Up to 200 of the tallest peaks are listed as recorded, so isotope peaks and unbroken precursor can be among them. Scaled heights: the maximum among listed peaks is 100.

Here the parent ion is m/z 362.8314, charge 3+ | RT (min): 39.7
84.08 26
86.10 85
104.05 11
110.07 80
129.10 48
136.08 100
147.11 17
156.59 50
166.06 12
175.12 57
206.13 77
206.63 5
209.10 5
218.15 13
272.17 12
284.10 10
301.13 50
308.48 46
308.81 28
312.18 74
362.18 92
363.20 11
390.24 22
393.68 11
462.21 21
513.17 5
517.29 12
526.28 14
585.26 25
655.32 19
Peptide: YHMEDVHR [almost certain, 99%]
PTMs: none; Chemical formula: C46H67N15O14S; Calculated mass: 1085.4713 Da; Error: +1.0 ppm; Share of listed intensity explained: 62%; Backbone bonds with an ion: 7 of 7; Species: Pseudomonas putida; Neutral mass: 1085.472 Da; Order not shown by the fragments: none
Matched peaks: 175.12 -> y(1), 312.18 -> y(2), 156.59 -> y(2)^2+, 206.13 -> y(3)^2+, 526.28 -> y(4), 655.32 -> y(5), 393.68 -> y(6)^2+, 462.21 -> y(7)^2+, 308.48 -> y(7)^3+, 301.13 -> b(2), 513.17 -> int HMED, 104.05 -> imm. M, 110.07 -> imm. H, 136.08 -> imm. Y, 206.63 -> y(3)^2+ M+1, 308.81 -> y(7)^3+ M+1

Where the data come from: The biological source of the sample is Pseudomonas putida KT2440. The sample: strain: PaW85 (KT2440 isogenic); material: whole cells; genotype: truA deletion; medium: M9 glucose + casamino acids; time: mid-log phase. Enzymatic digestion was performed using trypsin. Instrument = LTQ Orbitrap XL.